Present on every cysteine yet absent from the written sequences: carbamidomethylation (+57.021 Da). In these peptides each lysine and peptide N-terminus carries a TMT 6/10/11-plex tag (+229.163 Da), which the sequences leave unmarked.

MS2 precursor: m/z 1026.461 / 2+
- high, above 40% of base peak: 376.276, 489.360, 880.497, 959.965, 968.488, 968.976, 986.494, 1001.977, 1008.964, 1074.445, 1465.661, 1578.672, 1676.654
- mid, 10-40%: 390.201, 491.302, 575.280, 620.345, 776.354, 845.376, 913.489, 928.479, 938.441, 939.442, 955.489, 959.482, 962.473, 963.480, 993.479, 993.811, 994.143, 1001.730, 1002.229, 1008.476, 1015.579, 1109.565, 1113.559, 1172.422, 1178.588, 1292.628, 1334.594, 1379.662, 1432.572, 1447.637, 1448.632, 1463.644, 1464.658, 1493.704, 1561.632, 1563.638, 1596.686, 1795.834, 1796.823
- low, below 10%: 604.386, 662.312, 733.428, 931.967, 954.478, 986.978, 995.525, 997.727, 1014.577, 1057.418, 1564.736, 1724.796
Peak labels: 376.276 y1, 390.201 b1, 491.302 y2, 575.280 b3, 620.345 y3, 662.312 b4, 733.428 y4, 776.354 b5, 845.376 b6-H3PO4, 880.497 y5, 995.525 y6, 1074.445 b8-H3PO4, 1109.565 y7, 1172.422 b8, 1178.588 y8-H3PO4, 1292.628 y9-H3PO4, 1334.594 b10-H3PO4, 1379.662 y10-H3PO4, 1432.572 b10, 1463.644 b11-H3PO4, 1464.658 b11-H3PO4 isotope, 1465.661 b11-H3PO4 2nd isotope, 1493.704 y11-H3PO4, 1564.736 y12-H3PO4, 1578.672 b12-H3PO4, 1676.654 b12
Proposed sequence: CANSNS[+79.9663]NDFIEDK, high, 99%
Modified residues: phosphorylation on S6
Molecular formula: C76[13C]8H133N20[15N]2O33PS

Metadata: Biological source: Plasmodium falciparum 3D7. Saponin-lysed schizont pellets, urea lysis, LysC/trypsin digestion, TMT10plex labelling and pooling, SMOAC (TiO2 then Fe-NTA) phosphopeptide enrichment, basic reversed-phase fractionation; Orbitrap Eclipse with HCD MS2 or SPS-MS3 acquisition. Conditions of this sample: strain: 3D7 DiCre PP7-HA:loxP; material: schizonts (saponin-lysed parasite pellet); medium: RPMI 1640 with Albumax II in human erythrocytes; extract: SMOAC phosphopeptide enrichment, basic reversed-phase fractionation; tmt channels: vehicle (DMSO) vs rapamycin-induced PP7 disruption, 5 each; fraction: fraction 4. The digesting enzyme was trypsin. Fragment spectra were generated by CID and measured on Orbitrap Eclipse.